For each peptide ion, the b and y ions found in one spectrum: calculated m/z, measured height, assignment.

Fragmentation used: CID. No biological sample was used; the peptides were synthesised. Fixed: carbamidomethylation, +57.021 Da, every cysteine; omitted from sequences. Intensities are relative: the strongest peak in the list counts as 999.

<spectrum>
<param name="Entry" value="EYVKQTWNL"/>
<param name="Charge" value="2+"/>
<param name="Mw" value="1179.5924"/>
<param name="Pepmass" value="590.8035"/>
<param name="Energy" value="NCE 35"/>
<moz>246.145 293.113 375.195 392.182 432.224 444.751 468.235 520.277 525.256 526.282 533.272 648.335 661.330 749.383 789.425 888.494 935.462 1049.505 1051.557</moz>
<i>799 220 80 160 659 180 60 60 899 420 320 100 320 280 999 440 500 60 40</i>
<ion>"y2" "b2" "b6 2+" "b3" "y3" "y7 2+" "b7 2+" "b4" "b8 2+" "y8 2+" "y4" "b5" "y5" "b6" "y6" "y7" "b7" "b8" "y8"</ion>
</spectrum>

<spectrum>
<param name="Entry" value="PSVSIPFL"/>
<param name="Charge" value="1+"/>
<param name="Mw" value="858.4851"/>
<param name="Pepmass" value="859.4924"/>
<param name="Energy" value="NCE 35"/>
<moz>279.170 284.160 371.193 376.223 484.277 489.307 576.339 581.329 675.408 728.398</moz>
<i>27 54 135 526 999 54 27 54 40 108</i>
<ion>"y2" "b3" "b4" "y3" "b5" "y4" "y5" "b6" "y6" "b7"</ion>
</spectrum>

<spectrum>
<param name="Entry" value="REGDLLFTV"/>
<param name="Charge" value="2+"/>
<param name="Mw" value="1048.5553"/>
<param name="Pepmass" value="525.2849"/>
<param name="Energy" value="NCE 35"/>
<moz>219.134 366.202 416.222 458.199 466.745 479.286 571.283 684.367 831.436 932.484</moz>
<i>270 140 70 260 999 30 40 230 589 110</i>
<ion>"y2" "y3" "b7 2+" "b4" "b8 2+" "y4" "b5" "b6" "b7" "b8"</ion>
</spectrum>

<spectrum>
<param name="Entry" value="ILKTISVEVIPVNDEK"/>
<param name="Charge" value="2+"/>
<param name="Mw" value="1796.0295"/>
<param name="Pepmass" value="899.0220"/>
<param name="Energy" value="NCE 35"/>
<moz>276.155 355.270 391.182 456.318 505.225 569.402 571.309 656.434 701.346 755.503 761.448 785.938 814.430 825.969 842.480 884.545 913.499 983.614 1042.542 1096.698 1141.610 1228.642 1292.819 1341.726 1406.862 1442.774 1521.889 1570.869 1650.931</moz>
<i>20 20 10 40 40 80 10 50 999 160 10 240 260 40 50 70 130 150 320 619 100 330 30 100 20 140 70 10 20</i>
<ion>"y2" "b3" "y3" "b4" "y4" "b5" "y10 2+" "b6" "y6" "b7" "b14 2+" "y14 2+" "y7" "b15 2+" "y15 2+" "b8" "y8" "b9" "y9" "b10" "y10" "y11" "b12" "y12" "b13" "y13" "b14" "y14" "b15"</ion>
</spectrum>

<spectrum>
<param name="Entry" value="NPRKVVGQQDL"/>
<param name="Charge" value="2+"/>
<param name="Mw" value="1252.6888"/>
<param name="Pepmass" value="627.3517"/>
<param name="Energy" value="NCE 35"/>
<moz>368.204 375.187 440.262 496.299 503.246 504.291 521.804 560.267 561.804 570.330 595.367 659.336 694.436 751.457 758.404 879.516 886.499 1007.574</moz>
<i>40 90 30 100 20 80 80 90 999 320 240 110 470 60 20 120 70 10</i>
<ion>"b3" "y3" "b8 2+" "b4" "y4" "b9 2+" "y9 2+" "y5" "b10 2+" "y10 2+" "b5" "y6" "b6" "b7" "y7" "b8" "y8" "b9"</ion>
</spectrum>

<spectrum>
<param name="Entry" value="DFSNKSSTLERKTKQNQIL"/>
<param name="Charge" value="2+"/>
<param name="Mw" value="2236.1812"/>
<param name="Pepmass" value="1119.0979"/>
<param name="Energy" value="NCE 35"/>
<moz>592.273 615.346 679.305 697.357 743.441 747.881 766.337 811.928 823.465 844.489 867.384 875.958 887.513 932.979 944.534 972.584 980.468 988.050 997.008 1053.551 1061.584 1109.511 1128.685 1257.727 1265.612 1370.811 1393.707 1471.859 1494.755 1558.891 1622.850 1645.923 1750.908 1864.951</moz>
<i>20 20 40 10 90 20 20 70 20 80 130 80 60 150 70 60 70 120 220 999 689 100 200 70 60 40 140 40 60 90 140 140 30 10</i>
<ion>"b5" "y5" "b6" "b12 2+" "y6" "b13 2+" "b7" "b14 2+" "y14 2+" "y7" "b8" "b15 2+" "y15 2+" "b16 2+" "y16 2+" "y8" "b9" "y17 2+" "b17 2+" "b18 2+" "y18 2+" "b10" "y9" "y10" "b11" "y11" "b12" "y12" "b13" "y13" "b14" "y14" "b15" "b16"</ion>
</spectrum>

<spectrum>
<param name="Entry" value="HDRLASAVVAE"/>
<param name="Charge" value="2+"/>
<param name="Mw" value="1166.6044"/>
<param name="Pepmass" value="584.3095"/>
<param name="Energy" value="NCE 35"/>
<moz>219.098 253.093 318.166 376.196 417.234 425.730 475.264 488.271 510.783 515.780 522.278 575.304 593.315 680.347 751.385 759.425 850.453 915.526 949.521 1020.559 1030.553</moz>
<i>60 10 40 70 30 420 819 10 999 110 20 210 20 10 70 20 280 10 150 30 10</i>
<ion>"y2" "b2" "y3" "b7 2+" "y4" "b8 2+" "b9 2+" "y5" "b10 2+" "y10 2+" "b4" "y6" "b5" "b6" "b7" "y8" "b8" "y9" "b9" "b10" "y10"</ion>
</spectrum>